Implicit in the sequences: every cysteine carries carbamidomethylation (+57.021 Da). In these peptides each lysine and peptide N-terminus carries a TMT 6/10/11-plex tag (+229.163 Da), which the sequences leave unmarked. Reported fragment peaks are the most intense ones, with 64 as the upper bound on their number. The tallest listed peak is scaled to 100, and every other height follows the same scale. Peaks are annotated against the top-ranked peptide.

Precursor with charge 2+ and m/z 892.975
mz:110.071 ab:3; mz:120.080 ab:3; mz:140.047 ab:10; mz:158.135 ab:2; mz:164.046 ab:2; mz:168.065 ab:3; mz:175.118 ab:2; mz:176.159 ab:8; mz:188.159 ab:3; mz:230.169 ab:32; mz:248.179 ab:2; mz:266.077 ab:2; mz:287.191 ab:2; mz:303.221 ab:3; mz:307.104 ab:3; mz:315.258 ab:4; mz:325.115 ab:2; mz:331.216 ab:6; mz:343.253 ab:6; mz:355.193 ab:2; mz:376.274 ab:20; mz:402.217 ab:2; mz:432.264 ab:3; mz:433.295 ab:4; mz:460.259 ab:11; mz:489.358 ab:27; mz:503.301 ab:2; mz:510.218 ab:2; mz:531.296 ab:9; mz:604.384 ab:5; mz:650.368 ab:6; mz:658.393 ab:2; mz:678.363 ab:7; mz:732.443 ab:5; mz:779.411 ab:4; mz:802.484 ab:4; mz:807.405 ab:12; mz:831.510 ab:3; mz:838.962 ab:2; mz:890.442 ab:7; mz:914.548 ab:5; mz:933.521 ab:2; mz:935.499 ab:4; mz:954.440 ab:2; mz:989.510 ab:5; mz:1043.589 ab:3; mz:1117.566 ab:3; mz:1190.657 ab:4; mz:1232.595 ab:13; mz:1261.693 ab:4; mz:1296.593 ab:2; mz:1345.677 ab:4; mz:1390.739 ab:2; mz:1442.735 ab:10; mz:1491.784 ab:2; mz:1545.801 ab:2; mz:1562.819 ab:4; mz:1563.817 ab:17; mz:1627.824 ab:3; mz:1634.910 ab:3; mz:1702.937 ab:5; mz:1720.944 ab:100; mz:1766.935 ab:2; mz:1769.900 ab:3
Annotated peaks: 376.274 -> y1, 489.358 -> y2, 604.384 -> y3, 732.443 -> y4, 831.510 -> y5, 331.216 -> b1, 460.259 -> b2, 531.296 -> b3, 678.363 -> b4, 807.405 -> b5, 954.440 -> b6, 1296.593 -> b9, 914.548 -> y6-CH4SO, 1043.589 -> y7-CH4SO, 1190.657 -> y8-CH4SO, 1261.693 -> y9-CH4SO, 1390.739 -> y10-CH4SO, 890.442 -> b6-CH4SO, 989.510 -> b7-CH4SO, 1117.566 -> b8-CH4SO, 1232.595 -> b9-CH4SO, 1345.677 -> b10-CH4SO, 303.221 -> a1, 432.264 -> a2, 503.301 -> a3, 650.368 -> a4, 779.411 -> a5, 120.080 -> immonium F, 230.169 -> intact tag
Assignment: TEAFEM[+15.9949]VQDIK (confidence 99%)
Matched intensity: 49%
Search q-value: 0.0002
From protein: Endothelin-converting enzyme 1 (NEMVEDRAFT_v1g105766, A7S632)
Location: 379-389
Species: Nematostella vectensis
Precursor neutral mass: 1783.935 Da

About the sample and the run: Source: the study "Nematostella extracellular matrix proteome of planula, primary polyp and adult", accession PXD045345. Sampled organism(s): Nematostella vectensis. Digest: trypsin. Mass spectrometer: Q Exactive.